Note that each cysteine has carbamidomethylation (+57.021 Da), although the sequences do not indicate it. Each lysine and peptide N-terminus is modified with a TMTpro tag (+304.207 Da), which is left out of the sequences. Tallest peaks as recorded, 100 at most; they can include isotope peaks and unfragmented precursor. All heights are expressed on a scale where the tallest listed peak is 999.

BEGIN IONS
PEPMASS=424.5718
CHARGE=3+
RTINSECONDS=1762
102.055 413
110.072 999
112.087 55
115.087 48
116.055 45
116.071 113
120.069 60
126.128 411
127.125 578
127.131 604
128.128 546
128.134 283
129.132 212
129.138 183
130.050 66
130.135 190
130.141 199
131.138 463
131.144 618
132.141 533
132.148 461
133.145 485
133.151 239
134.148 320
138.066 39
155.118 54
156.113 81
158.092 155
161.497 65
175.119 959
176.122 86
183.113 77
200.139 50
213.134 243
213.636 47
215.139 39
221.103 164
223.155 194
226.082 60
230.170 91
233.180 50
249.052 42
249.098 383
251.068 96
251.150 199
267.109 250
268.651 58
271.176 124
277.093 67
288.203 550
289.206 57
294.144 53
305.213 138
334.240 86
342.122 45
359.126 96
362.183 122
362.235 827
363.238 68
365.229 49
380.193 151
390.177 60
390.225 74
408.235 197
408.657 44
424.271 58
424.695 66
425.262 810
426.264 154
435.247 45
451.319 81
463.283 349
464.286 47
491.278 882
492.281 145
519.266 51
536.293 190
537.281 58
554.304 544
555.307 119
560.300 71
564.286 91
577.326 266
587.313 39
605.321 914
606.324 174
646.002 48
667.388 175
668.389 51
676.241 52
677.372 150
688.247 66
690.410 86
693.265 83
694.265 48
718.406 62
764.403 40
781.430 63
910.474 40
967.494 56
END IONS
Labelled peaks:
m/z 175.12: y1
m/z 288.20: y2
m/z 213.13: y3^2+
m/z 554.30: y4
m/z 667.39: y5
m/z 781.43: y6
m/z 910.47: y7
m/z 362.24: b1
m/z 491.28: b2
m/z 605.32: b3
m/z 718.41: b4
m/z 158.09: y1-NH3
m/z 271.18: y2-NH3
m/z 408.24: y3-NH3
m/z 536.29: y4-H2O
m/z 537.28: y4-NH3
m/z 268.65: y4-H2O^2+
m/z 764.40: y6-NH3
m/z 587.31: b3-H2O
m/z 334.24: a1
m/z 463.28: a2
m/z 577.33: a3
m/z 690.41: a4
m/z 223.16: int. HL-CO
m/z 249.10: int. EH-H2O
m/z 251.15: int. HL
m/z 267.11: int. EH
m/z 362.18: int. LEH-H2O
m/z 380.19: int. LEH
m/z 102.06: imm(E)
m/z 110.07: imm(H)
m/z 112.09: imm(R-NH3)
m/z 305.21: cleaved tag
m/z 126.13: tag reporter
m/z 127.13: tag reporter
m/z 127.13: tag reporter
m/z 128.13: tag reporter
m/z 128.13: tag reporter
m/z 129.13: tag reporter
m/z 129.14: tag reporter
m/z 130.14: tag reporter
m/z 130.14: tag reporter
m/z 131.14: tag reporter
m/z 131.14: tag reporter
m/z 132.14: tag reporter
m/z 132.15: tag reporter
m/z 133.15: tag reporter
m/z 133.15: tag reporter
m/z 134.15: tag reporter
m/z 176.12: y1 13C
m/z 213.64: y3^2+ 13C
m/z 289.21: y2 13C
m/z 363.24: b1 13C
m/z 464.29: a2 13C
m/z 492.28: b2 13C
m/z 555.31: y4 13C
m/z 606.32: b3 13C
m/z 668.39: y5 13C
Likeliest peptide: GENLEHLR (confident, 99%)
Modifications: only the fixed ones
Elemental formula: C48[13C]7H91N15[15N]2O17
Theoretical neutral mass: 1270.6954 Da
Precursor error: -1.5 ppm
Bonds covered: 7 of 7
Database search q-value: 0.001
Neutral mass: 1270.694 Da

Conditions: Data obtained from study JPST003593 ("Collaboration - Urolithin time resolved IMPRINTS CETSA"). In terms of species, the sample is from Homo sapiens. Sample details: strain: HEK293; material: cells; fraction: 2. The proteins underwent trypsin digestion. MS instrument: Q Exactive | fragmentation: HCD.